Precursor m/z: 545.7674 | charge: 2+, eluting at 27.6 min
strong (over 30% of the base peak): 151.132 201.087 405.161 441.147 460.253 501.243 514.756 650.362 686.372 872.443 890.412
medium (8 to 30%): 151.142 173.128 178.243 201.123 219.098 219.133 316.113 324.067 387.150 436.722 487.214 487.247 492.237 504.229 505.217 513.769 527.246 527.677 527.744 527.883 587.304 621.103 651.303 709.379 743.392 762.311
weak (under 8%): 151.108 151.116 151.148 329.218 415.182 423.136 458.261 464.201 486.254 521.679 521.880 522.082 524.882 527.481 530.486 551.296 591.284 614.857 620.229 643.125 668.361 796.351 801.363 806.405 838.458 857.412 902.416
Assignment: SLKEEVGEEA [99%]
Modified residues: none
Elemental formula: C45H75N11O20
Matched intensity: 53%
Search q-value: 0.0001
Protein's organism: Homo sapiens
Stretches of unproven order: S1-L2
Peak annotations: a2 173.128 | y2-H2O 201.087 | b2 201.123 | y2 219.098 | internal GEE 316.113 | b3 329.218 | y4-H2O 387.150 | y4 405.161 | internal EEVG 415.182 | b8^2+ 436.722 | b4 458.261 | internal KEEV 486.254 | b9-H2O^2+ 492.237 | b9^2+ 501.243 | y5 504.229 | b5 587.304 | b6-H2O 668.361 | b6 686.372 | b7 743.392 | y7 762.311 | b8 872.443 | y8 890.412

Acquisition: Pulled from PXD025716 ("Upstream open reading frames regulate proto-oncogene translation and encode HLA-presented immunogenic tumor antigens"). Sample species: Homo sapiens. Experimental condition: material: CD34-enriched hematopoietic progenitor cells from mobilized blood; clinical group: benign (no hematological malignancy); extract: HLA class I peptides (W6/32 immunoaffinity); method: nano-LC-MS/MS, Orbitrap Fusion Lumos, CID, positive. Measurement was carried out with no protease digestion. Dissociation method: CID.